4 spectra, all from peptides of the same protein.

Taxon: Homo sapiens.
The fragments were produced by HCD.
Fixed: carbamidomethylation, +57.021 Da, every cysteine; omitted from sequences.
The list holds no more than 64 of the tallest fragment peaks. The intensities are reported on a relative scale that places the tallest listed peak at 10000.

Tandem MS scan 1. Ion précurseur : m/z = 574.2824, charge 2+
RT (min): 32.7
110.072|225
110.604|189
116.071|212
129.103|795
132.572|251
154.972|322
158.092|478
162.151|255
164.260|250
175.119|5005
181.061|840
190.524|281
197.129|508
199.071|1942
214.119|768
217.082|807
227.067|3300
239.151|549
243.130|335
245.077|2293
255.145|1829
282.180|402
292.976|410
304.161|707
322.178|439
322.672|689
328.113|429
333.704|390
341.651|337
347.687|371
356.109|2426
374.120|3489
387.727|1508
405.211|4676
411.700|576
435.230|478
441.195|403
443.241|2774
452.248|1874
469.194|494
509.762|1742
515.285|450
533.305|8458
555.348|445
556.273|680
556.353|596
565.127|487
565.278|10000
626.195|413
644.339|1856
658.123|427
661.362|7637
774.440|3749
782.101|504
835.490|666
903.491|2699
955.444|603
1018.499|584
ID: EDELQKTER (very high)
Interpreted peaks: 175.119 y1; 304.161 y2; 405.211 y3; 533.305 y4; 661.362 y5; 774.440 y6; 387.727 y6++; 903.491 y7; 452.248 y7++; 509.762 y8++; 245.077 b2; 374.120 b3; 158.092 y1-NH3; 644.339 y5-NH3; 322.178 y5-H2O++; 322.672 y5-NH3++; 443.241 y7-H2O++; 227.067 b2-H2O; 356.109 b3-H2O; 469.194 b4-H2O; 955.444 b8-H2O; 217.082 a2; 565.278 precursor-H2O++

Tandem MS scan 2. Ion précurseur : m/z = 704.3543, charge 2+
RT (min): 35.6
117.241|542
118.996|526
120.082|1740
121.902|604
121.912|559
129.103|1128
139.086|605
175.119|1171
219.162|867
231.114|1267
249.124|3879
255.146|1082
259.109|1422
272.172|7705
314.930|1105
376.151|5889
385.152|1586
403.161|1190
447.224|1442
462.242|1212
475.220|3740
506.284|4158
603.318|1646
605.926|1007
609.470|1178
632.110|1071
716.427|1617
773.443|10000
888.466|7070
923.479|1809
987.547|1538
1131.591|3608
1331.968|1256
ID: EFGSVDGPLPHPR (very high)
Interpreted peaks: 175.119 y1; 272.172 y2; 506.284 y4; 716.427 y6; 773.443 y7; 888.466 y8; 987.547 y9; 1131.591 y11; 255.146 y2-NH3; 259.109 b2-H2O; 403.161 b4-H2O; 249.124 a2; 120.082 immonium F

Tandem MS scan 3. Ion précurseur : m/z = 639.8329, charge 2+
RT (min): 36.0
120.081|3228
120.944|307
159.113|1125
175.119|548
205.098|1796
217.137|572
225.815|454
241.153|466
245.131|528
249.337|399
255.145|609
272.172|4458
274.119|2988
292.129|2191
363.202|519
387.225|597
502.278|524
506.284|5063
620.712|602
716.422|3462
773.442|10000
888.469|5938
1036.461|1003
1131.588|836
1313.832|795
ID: FGSVDGPLPHPR (very high)
Interpreted peaks: 175.119 y1; 272.172 y2; 506.284 y4; 716.422 y6; 773.442 y7; 387.225 y7++; 888.469 y8; 1131.588 y11; 205.098 b2; 292.129 b3; 255.145 y2-NH3; 274.119 b3-H2O; 120.081 immonium F

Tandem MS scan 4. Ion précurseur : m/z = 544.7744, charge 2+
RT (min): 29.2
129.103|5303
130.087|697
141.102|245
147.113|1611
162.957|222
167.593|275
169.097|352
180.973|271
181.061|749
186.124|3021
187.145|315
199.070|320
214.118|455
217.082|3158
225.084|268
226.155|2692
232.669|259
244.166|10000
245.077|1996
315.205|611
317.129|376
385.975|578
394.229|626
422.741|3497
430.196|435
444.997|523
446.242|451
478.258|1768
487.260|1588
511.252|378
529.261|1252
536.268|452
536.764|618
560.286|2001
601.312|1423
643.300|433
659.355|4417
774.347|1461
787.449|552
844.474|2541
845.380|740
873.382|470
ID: DEGKVNMAPK (very high)
Interpreted peaks: 147.113 y1; 244.166 y2; 315.205 y3; 446.242 y4; 560.286 y5; 659.355 y6; 787.449 y7; 394.229 y7++; 844.474 y8; 422.741 y8++; 487.260 y9++; 245.077 b2; 430.196 b4; 529.261 b5; 643.300 b6; 774.347 b7; 845.380 b8; 129.103 y1-H2O; 130.087 y1-NH3; 226.155 y2-H2O; 478.258 y9-H2O++; 511.252 b5-H2O; 217.082 a2; 536.268 precursor-NH3++; 141.102 int AP-CO; 169.097 int AP; 186.124 int GK; 214.118 int VN; 317.129 int NMA

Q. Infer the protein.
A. Transport and Golgi organization protein 1 homolog (MIA3, Q5JRA6).